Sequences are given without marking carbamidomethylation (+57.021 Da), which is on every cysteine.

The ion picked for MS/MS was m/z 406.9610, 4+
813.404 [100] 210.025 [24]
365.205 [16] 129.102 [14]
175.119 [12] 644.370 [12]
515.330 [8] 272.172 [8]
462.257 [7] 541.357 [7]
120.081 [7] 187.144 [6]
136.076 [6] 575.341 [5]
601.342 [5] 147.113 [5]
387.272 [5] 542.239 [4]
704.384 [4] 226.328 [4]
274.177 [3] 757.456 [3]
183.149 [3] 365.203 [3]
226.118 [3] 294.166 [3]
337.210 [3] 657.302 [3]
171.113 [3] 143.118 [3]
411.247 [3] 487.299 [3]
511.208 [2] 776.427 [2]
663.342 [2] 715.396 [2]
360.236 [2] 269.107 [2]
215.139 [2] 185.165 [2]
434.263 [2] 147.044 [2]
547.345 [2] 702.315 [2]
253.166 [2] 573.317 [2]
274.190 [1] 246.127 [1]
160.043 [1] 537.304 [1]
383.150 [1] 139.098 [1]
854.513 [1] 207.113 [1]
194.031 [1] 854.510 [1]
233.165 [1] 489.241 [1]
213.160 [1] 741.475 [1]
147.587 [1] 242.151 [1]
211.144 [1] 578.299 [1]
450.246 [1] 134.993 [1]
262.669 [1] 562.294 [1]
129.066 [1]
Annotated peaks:
ion	m/z
y1 +R	175.119
y3 +GK	360.236
y5 +SD	562.294
y6 +T	663.342
y7 +I	776.427
b2 +MH	269.107
b3 +N	383.150
b4 +Q	511.208
Likeliest peptide: MHNQIPQITSDGKR
ID confidence: 0.90
Next best: none close
Formula: C67H113N23O22S
Mass error: -0.1 ppm
Bond coverage: 8 of 13
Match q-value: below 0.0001
From protein: ATP-dependent RNA helicase DDX1 (Ddx1, Q641Y8)
Taxon: Rattus norvegicus
Order not fixed by the main ion series: M1-H2, I5-Q7, S10-D11, G12-K13
Looks chimeric with: RHAPLEQLVR, charge 3, m/z 406.91; its peaks: y2 274.190, b2 294.166, b3 365.205, y3 387.272, b4 462.257, y4 515.330, b5 575.341, y5 644.370, b6 704.384, y6 757.456, y7 854.510

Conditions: Sample species: Rattus norvegicus. Sample details: strain: Brown Norway; material: visual cortex; treatment: orchiectomy. The peptides come from proteins digested with trypsin. Instrument: Orbitrap Exploris 480.